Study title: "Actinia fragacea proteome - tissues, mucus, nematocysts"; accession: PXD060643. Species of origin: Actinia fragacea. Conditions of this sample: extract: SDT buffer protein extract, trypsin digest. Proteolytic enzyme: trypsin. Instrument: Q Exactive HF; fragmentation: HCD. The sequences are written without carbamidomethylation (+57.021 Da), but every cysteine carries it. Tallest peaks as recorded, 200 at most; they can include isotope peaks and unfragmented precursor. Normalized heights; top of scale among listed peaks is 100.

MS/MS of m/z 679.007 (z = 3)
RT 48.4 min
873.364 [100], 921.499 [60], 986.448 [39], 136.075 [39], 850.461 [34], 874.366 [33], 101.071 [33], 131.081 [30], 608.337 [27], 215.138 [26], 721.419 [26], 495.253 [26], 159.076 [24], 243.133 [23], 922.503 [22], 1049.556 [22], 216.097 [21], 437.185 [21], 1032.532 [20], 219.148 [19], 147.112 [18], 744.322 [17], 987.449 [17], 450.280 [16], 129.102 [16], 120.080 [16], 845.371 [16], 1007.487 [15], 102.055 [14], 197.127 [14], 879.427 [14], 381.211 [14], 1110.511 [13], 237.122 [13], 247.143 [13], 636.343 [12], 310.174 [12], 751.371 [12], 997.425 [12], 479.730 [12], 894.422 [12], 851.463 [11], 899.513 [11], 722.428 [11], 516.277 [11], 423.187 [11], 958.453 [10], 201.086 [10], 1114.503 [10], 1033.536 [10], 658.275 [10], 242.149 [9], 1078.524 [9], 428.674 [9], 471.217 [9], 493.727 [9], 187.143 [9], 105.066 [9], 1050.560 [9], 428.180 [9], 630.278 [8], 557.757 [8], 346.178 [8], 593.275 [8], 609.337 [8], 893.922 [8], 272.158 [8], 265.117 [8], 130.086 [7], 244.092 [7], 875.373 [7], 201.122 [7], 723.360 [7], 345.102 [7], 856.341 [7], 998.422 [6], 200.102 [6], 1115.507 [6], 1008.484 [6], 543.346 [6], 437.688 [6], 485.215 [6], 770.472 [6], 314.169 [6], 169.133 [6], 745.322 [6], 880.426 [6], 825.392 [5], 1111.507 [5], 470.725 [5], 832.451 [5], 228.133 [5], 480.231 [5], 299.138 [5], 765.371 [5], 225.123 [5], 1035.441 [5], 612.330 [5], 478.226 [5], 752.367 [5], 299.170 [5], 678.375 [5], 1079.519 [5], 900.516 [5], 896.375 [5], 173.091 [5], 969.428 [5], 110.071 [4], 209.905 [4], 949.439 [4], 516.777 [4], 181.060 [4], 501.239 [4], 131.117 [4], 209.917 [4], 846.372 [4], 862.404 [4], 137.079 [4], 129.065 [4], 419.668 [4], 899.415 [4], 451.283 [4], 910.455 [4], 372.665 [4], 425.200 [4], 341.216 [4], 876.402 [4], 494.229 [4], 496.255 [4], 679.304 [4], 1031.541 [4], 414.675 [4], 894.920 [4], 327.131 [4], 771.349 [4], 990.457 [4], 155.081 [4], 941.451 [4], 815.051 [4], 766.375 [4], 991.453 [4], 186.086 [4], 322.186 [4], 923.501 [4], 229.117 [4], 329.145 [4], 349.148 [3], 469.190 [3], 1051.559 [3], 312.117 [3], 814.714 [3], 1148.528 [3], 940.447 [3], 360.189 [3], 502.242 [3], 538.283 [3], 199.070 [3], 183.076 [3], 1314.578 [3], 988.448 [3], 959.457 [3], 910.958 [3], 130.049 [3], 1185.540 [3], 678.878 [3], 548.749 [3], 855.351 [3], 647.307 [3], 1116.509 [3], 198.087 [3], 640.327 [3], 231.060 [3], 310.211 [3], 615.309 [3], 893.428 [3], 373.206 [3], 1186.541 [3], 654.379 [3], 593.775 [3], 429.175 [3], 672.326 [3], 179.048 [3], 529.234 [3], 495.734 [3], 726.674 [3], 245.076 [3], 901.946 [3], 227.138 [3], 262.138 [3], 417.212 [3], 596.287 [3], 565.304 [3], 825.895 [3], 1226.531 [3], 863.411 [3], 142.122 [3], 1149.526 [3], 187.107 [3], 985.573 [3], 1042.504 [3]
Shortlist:
* SQERENELQAELLNAYK 99%
Mods: none; Theoretical neutral mass: 2034.0018 Da; Share of listed intensity explained: 61%; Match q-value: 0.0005
Fragment ions: Imm-Q at 101.071 | Imm-E at 102.055 | y1-H2O at 129.102 | y1-NH3 at 130.086 | Imm-Y at 136.075 | Imm-Y isotope at 137.079 | y1 at 147.112 | internal AE-CO at 173.091 | internal AE-H2O at 183.076 | internal NA at 186.086 | b2-H2O at 198.087 | b2-NH3 at 199.070 | internal QA at 200.102 | internal AE at 201.086 | internal EL-CO at 215.138 | b2 at 216.097 | internal EL-H2O at 225.123 | internal LN at 228.133 | internal LQ at 242.149 | internal EL at 243.133 | internal EN at 244.092 | internal LNA at 299.170 | y2 at 310.174 | internal AEL at 314.169 | b3-H2O at 327.131 | internal QAE at 329.145 | internal LLN at 341.216 | internal NAY at 349.148 | b6^2+ at 372.665 | y3 at 381.211 | b7-H2O^2+ at 428.180 | b7-NH3^2+ at 428.674 | b7-NH3^2+ isotope at 429.175 | b7^2+ at 437.185 | b7^2+ isotope at 437.688 | y4-NH3 at 478.226 | b8-NH3^2+ at 485.215 | b8^2+ at 493.727 | b8^2+ isotope at 494.229 | y4 at 495.253 | y4 isotope at 496.255 | b4 at 501.239 | y9-H2O^2+ at 516.277 | y9-H2O^2+ isotope at 516.777 | internal EREN at 529.234 | b9-H2O^2+ at 548.749 | b9^2+ at 557.757 | b10^2+ at 593.275 | b10^2+ isotope at 593.775 | y5 at 608.337 | y5 isotope at 609.337 | b5 at 630.278 | y6 at 721.419 | y6 isotope at 722.428 | b6 at 744.322 | b6 isotope at 745.322 | y7-H2O at 832.451 | a7 at 845.371 | a7 isotope at 846.372 | y7 at 850.461 | y7 isotope at 851.463 | b7-H2O at 855.351 | b7-NH3 at 856.341 | b7 at 873.364 | b7 isotope at 874.366 | b7 2nd isotope at 875.373 | y15-NH3^2+ at 901.946 | y15^2+ at 910.455 | y15^2+ isotope at 910.958 | y8 at 921.499 | y8 isotope at 922.503 | y8 2nd isotope at 923.501 | a8 at 958.453 | a8 isotope at 959.457 | b8-NH3 at 969.428 | b8 at 986.448 | b8 isotope at 987.449 | b8 2nd isotope at 988.448 | y9-H2O at 1031.541 | y9-NH3 at 1032.532 | y9-NH3 isotope at 1033.536 | y9 at 1049.556 | y9 isotope at 1050.560 | y9 2nd isotope at 1051.559 | b9 at 1114.503 | b9 isotope at 1115.507 | b9 2nd isotope at 1116.509 | b10 at 1185.540 | b10 isotope at 1186.541 | b11 at 1314.578